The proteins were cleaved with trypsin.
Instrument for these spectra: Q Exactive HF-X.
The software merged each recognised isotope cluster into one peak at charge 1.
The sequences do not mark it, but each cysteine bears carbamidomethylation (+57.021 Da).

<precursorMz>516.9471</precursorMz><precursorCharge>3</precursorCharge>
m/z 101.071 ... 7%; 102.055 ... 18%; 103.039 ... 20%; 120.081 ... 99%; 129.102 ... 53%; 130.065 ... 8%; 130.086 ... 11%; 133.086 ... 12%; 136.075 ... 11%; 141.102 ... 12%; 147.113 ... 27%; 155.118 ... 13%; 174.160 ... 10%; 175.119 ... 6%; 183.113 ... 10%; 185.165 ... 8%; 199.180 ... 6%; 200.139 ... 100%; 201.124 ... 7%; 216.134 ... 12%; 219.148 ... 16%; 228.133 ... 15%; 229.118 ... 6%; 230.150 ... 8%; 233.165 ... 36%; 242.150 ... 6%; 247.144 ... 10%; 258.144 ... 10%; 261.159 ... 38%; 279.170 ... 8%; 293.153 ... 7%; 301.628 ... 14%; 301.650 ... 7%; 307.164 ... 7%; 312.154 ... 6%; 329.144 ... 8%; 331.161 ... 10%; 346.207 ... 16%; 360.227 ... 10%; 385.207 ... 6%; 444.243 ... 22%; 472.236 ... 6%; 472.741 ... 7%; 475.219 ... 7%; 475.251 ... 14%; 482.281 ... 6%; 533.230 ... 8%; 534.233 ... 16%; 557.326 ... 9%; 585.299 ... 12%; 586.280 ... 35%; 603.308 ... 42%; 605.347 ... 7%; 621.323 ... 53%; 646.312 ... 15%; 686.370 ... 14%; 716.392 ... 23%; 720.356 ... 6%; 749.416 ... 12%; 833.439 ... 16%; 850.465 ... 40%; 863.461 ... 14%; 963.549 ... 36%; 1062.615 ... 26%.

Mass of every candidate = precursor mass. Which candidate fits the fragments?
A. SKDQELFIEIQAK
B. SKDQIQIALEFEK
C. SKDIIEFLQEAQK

(C)
Matched fragment ions of the b and y series: 5 for A, 3 for B and 13 for C.

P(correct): 99%
Fragment matches:
immonium F: 120.081
y1-H2O: 129.102
y5: 603.308
y5-NH3: 586.280
y1: 147.113
y6: 716.392
b4: 444.243
immonium E: 102.055
y3: 346.207
b7: 833.439
y4: 475.251
b6: 686.370
y7: 863.461
y5-H2O: 585.299
b2: 216.134
y1-NH3: 130.086
b3: 331.161
y2-NH3: 258.144
b5: 557.326
int. QEA: 329.144
b5²⁺: 279.170
y5-H2O²⁺: 293.153
immonium Q: 101.071